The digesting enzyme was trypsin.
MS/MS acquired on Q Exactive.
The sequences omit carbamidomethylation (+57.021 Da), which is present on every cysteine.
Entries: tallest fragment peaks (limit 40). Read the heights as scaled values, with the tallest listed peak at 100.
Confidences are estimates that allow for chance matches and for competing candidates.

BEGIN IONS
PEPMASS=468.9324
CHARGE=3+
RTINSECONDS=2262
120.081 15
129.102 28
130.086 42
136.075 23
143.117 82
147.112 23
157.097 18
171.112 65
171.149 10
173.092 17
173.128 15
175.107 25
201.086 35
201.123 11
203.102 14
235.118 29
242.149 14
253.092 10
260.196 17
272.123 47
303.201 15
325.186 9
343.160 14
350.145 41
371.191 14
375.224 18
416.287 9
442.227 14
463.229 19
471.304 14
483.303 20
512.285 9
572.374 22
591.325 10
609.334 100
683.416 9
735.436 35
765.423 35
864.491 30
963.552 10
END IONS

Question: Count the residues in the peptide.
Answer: Residues: 14.

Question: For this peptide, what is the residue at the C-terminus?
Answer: Lysine, i.e. K.

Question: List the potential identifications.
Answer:
#1 VAEAAVVGVPHDIK, 99%

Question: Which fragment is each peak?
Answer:
y1-H2O	129.102
y1-NH3	130.086
a2	143.117
y1	147.112
int. VG	157.097
b2	171.112
int. AE-CO	173.092
int. AE	201.086
int. PH	235.118
int. AAV	242.149
int. HD	253.092
y2	260.196
int. AEA	272.123
int. AEAA	343.160
int. PHD	350.145
b4	371.191
y3	375.224
b5	442.227
int. PHDI	463.229
y4	512.285
y5-H2O	591.325
y5	609.334
y7	765.423
y8	864.491
y9	963.552

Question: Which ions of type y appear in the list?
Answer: y1, y2, y3, y4, y5, y7, y8 and y9.

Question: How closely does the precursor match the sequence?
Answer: theoretical_mz=468.9330; error=-1.3 ppm.

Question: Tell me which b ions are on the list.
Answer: b2, b4 and b5.

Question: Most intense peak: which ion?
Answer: For m/z 609.334, the assignment is y5: the last 5 residues (PHDIK), charge 1+.